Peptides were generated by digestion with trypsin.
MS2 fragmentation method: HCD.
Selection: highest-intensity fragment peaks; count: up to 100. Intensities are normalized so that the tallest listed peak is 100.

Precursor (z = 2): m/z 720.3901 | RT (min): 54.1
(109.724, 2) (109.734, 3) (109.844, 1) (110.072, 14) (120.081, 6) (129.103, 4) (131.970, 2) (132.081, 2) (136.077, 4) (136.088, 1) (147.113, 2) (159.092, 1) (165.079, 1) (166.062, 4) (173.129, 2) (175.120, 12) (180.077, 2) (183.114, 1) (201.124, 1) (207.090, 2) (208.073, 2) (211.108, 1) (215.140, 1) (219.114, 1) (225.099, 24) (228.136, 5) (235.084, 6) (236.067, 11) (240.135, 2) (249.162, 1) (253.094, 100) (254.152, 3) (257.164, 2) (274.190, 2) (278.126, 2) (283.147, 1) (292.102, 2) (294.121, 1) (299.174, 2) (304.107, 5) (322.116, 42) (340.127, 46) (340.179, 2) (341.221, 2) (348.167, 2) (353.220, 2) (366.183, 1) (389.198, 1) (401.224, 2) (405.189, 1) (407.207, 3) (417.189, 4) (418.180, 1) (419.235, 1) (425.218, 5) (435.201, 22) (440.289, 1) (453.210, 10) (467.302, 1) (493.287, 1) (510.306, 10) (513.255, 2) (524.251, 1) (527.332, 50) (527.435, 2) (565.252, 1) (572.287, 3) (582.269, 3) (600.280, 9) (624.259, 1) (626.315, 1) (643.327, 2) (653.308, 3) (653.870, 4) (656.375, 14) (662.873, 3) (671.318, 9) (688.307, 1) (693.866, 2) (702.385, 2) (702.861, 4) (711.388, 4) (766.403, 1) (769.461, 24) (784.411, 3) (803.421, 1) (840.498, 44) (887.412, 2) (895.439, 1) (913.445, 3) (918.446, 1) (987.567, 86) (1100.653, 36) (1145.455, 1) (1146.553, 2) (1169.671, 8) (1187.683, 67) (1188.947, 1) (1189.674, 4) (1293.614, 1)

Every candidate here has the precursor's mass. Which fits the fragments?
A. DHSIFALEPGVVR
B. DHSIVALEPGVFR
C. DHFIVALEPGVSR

A - DHSIFALEPGVVR.

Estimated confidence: 0.99
Fragment assignments:
253.094,b2
987.567,y9
1187.683,y11
527.332,y5
340.127,b3
840.498,y8
322.116,b3-H2O
1100.653,y10
769.461,y7
225.099,a2
435.201,b4-H2O
656.375,y6
110.072,Imm-H
175.120,y1
510.306,y5-NH3
453.210,b4
671.318,b6
600.280,b5
1169.671,y11-H2O
235.084,b2-H2O
120.081,Imm-F
425.218,a4
711.388,p-H2O++
653.870,y12-H2O++
254.152,int. PGV
653.308,b6-H2O
572.287,a5
582.269,b5-H2O
662.873,y12++
913.445,b8
353.220,int. PGVV
274.190,y2
257.164,y2-NH3
173.129,int. SI-CO
643.327,a6
201.124,int. SI
183.114,int. SI-H2O
895.439,b8-H2O
219.114,int. FA